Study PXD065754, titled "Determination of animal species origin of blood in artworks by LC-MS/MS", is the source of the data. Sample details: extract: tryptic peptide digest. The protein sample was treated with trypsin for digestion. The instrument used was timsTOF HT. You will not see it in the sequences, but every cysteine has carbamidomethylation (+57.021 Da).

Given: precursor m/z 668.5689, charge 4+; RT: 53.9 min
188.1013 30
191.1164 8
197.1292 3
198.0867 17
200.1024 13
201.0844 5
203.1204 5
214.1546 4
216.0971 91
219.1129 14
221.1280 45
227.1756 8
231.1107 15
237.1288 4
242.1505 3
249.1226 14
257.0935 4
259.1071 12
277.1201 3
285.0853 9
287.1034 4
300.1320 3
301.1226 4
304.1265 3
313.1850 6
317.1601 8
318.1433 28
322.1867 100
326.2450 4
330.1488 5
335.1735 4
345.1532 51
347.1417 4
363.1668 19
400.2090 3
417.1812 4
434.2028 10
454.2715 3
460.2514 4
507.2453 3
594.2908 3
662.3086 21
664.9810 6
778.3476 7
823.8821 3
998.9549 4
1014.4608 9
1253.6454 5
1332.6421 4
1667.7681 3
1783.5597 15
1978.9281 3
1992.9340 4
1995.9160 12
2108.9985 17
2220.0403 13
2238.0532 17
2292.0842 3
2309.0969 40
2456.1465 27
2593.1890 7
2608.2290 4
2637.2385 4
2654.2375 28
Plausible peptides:
1. NTFAQLSELHCDKLHVDPEN[Deamidated]FR | good, 90%
Mods: deamidation on N20 | Theoretical neutral mass: 2670.2497 Da | Precursor mass error: -1.2 ppm | Bonds covered: 10 of 21 | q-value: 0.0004 | Measured neutral mass: 2670.246 Da | Residues the ladder does not order: N1-T2, Q5-L6, S7-E8, H10-L14, H15-V16, D17-E19, F21-R22
Peak labels:
a2 188.1013
b2-H2O 198.0867
internal AQ 200.1024
internal QL-CO 214.1546
b2 216.0971
y3 2+ 219.1129
internal TF-CO 221.1280
internal TF-H2O 231.1107
internal QL 242.1505
internal TF 249.1226
internal AQL 313.1850
y2 322.1867
a3 335.1735
b3-H2O 345.1532
b3 363.1668
b4-NH3 417.1812
b4 434.2028
internal FAQL 460.2514
y14 3+ 594.2908
y6 778.3476
y16 2+ 998.9549
y8 1014.4608
y13 1667.7681
y16-H2O 1978.9281
y18-H2O 2220.0403
y18 2238.0532
y19-NH3 2292.0842
y19 2309.0969
y20 2456.1465